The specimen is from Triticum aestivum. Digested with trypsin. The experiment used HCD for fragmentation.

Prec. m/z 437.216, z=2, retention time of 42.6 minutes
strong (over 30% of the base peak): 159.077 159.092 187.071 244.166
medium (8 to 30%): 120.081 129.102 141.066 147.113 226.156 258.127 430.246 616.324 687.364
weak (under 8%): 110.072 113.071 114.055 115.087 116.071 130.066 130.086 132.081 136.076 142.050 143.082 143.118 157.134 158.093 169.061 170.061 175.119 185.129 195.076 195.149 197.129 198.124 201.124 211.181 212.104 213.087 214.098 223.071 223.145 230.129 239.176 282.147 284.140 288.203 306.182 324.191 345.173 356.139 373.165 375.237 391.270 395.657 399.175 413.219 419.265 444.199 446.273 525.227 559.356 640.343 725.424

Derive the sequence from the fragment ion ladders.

The precursor m/z of 437.216 at charge 2+ translates to a neutral mass of 872.417 Da.

Here is the y series, read from the C-terminus and starting from water plus a proton (19.018):
y1 147.113: +128.095 = K
y2 244.166: +97.053 = P
y3 430.246: +186.080 = W
y4 616.324: +186.078 = W
y5 687.364: +71.040 = A
From the end of the y ladder to the whole peptide (MH+): 186.06 = a gap that may be W, or A + D, or E + G (this step gives no order)

Sequence with mass gaps: (186.06 Da)AWWPK.

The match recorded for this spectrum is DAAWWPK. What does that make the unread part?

DA accounts for the 186.06 gap (calc. 186.064).
Whole peptide: calculated 872.418 Da, measured 872.417.

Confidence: strong
Ions assigned: 115.087: int. AA-CO; 129.102: y1-H2O; 130.086: y1-NH3; 143.082: int. AA; 147.113: y1; 159.077: a2; 159.092: W immonium; 169.061: b2-H2O; 187.071: b2; 226.156: y2-H2O; 230.129: int. AW-CO; 244.166: y2; 258.127: int. AW; 284.140: int. WP; 345.173: int. WW-CO; 373.165: int. WW; 413.219: y3-NH3; 430.246: y3; 616.324: y4; 687.364: y5